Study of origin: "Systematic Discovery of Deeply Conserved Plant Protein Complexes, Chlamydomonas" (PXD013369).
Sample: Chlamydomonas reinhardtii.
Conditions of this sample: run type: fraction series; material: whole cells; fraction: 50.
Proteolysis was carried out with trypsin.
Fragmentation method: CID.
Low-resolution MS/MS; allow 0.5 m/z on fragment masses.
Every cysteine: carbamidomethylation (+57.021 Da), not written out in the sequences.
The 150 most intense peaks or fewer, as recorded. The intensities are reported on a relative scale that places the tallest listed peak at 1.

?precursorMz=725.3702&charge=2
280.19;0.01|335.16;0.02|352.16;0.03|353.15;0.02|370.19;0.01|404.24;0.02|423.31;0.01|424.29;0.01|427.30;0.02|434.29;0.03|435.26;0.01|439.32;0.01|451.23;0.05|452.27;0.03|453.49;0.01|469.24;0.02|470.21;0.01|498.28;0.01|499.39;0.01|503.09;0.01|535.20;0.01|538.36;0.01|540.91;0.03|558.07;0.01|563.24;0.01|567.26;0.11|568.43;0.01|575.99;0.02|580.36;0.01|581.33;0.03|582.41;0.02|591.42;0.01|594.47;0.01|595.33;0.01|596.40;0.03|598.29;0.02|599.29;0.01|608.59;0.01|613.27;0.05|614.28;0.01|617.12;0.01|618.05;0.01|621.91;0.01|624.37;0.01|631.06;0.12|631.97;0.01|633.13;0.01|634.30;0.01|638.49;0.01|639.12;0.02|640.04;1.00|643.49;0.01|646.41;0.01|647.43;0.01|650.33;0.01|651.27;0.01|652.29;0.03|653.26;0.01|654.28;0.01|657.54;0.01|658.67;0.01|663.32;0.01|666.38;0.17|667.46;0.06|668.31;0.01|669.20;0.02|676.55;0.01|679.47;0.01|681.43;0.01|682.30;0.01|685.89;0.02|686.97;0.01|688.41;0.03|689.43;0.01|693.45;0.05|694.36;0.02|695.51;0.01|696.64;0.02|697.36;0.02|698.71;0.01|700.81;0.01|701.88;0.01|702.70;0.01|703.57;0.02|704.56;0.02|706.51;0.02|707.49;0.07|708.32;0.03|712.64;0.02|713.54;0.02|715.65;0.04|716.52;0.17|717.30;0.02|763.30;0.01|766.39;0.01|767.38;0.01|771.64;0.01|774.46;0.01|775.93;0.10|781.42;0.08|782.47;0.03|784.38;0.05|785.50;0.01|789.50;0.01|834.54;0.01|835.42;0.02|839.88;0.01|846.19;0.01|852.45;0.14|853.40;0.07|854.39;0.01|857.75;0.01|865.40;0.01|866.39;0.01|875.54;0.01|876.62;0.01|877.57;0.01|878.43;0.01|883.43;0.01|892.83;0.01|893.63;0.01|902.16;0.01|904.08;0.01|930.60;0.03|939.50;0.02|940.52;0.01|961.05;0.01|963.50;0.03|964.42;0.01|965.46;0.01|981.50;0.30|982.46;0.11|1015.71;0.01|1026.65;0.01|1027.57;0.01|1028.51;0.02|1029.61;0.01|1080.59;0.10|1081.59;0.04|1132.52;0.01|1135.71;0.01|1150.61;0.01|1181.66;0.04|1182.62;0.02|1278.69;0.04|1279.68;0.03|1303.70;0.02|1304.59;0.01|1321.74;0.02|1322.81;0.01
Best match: GNPTVEADVYTRK, probability 99%
Formula: C62H100N18O22 | Calculated mass: 1448.7260 Da | Cleavages seen: 9 of 12 | Protein: phosphopyruvate hydratase (CHLRE_12g513200v5, A8JH98) | Position in protein: 60-72 | Taxon: Chlamydomonas reinhardtii | Neutral mass: 1448.726 Da | Order taken from the database: G1-N2, T11-K13
Interpreted peaks: 352.16: b4-H2O; 404.24: y3; 451.23: b5-H2O; 540.91: y9++; 567.26: y4; 568.43: y4 M+1; 581.33: b6-NH3; 598.29: b6; 599.29: b6 M+1; 631.06: y11-H2O++; 640.04: y11++; 652.29: b7-NH3; 653.26: b7-NH3 M+1; 666.38: y5; 667.46: y5 M+1; 716.52: parent-H2O++; 781.42: y6; 782.47: y6 M+1; 784.38: b8; 785.50: b8 M+1; 852.45: y7; 853.40: y7 M+1; 963.50: y8-H2O; 964.42: y8-H2O M+1; 981.50: y8; 982.46: y8 M+1; 1080.59: y9; 1081.59: y9 M+1; 1181.66: y10; 1182.62: y10 M+1; 1278.69: y11; 1279.68: y11 M+1